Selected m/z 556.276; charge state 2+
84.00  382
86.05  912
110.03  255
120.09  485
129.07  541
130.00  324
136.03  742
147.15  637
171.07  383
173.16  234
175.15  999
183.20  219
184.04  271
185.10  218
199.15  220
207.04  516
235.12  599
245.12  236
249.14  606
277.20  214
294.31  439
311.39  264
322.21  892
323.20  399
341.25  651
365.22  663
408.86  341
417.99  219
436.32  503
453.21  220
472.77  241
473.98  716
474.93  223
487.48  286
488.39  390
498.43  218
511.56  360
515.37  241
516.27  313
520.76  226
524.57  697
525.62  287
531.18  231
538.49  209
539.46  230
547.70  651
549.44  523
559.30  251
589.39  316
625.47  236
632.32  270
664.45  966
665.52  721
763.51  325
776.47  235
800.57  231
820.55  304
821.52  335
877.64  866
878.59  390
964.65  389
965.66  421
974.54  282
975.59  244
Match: M[+15.9949]SGGVDLAAFK
Chance of being right: 0.99
PTMs: oxidation on M1 | Elemental formula: C48H78N12O16S | Monoisotopic mass: 1110.5379 Da | Share of listed intensity explained: 33% | Backbone bonds with an ion: 10 of 10 | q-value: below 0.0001 | Protein match: Calmodulin (TGME49_311260, A0A125YRC5) | Position in protein: 48-58 | Measured neutral mass: 1110.537 Da | Residues whose order the peaks leave open: none
Peak annotations: 664.45 is y6+, 86.05 is imm(L/I), 877.64 is y9+, 365.22 is y3+, 547.70 is precursor-H2O++, 147.15 is y1+, 235.12 is b2+, 549.44 is y5+, 436.32 is y4+, 294.31 is y2+, 965.66 is b10+, 878.59 is y9+ isotope, 964.65 is y10+, 763.51 is y7+, 820.55 is y8+, 277.20 is y2-NH3+

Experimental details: The sample was prepared from Toxoplasma gondii. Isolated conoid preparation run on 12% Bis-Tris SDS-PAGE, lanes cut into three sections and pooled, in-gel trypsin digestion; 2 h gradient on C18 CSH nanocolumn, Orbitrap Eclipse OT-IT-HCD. enzyme=trypsin. The instrument in this experiment was Orbitrap Eclipse. Fragment masses are of low resolution, good to about 0.5 m/z.